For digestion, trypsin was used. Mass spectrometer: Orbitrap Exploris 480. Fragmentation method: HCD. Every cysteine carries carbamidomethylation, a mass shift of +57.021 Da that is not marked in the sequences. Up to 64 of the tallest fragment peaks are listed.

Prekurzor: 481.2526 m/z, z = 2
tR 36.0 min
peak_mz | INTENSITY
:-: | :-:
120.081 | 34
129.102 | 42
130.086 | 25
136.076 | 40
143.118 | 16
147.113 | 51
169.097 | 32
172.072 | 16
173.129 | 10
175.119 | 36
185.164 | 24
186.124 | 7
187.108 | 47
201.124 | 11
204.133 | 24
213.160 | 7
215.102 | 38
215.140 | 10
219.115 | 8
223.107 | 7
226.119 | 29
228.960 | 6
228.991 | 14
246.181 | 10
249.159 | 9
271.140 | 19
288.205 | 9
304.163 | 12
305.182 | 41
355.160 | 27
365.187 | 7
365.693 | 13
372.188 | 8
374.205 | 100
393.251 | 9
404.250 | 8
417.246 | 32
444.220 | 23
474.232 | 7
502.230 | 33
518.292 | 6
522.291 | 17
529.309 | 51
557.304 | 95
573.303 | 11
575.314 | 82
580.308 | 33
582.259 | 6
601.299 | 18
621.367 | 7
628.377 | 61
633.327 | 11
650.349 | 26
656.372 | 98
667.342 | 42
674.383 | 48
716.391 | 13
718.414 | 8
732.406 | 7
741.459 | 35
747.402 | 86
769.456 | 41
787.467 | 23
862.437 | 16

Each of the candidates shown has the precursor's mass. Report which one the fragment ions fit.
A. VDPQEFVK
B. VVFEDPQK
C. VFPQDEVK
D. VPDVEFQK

Candidate A. In terms of matched b and y ions, the counts are 9 for A, 2 for B, 3 for C and 3 for D.

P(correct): 0.99
Peak annotations:
* 147.113 = y1
* 246.181 = y2
* 393.251 = y3
* 522.291 = y4
* 650.349 = y5
* 747.402 = y6
* 374.205 = y6^2+
* 862.437 = y7
* 215.102 = b2
* 129.102 = y1-H2O
* 130.086 = y1-NH3
* 633.327 = y5-NH3
* 365.693 = y6-NH3^2+
* 187.108 = a2
* 355.160 = int(PQE)
* 502.230 = int(PQEF)
* 601.299 = int(PQEFV)
* 120.081 = imm(F)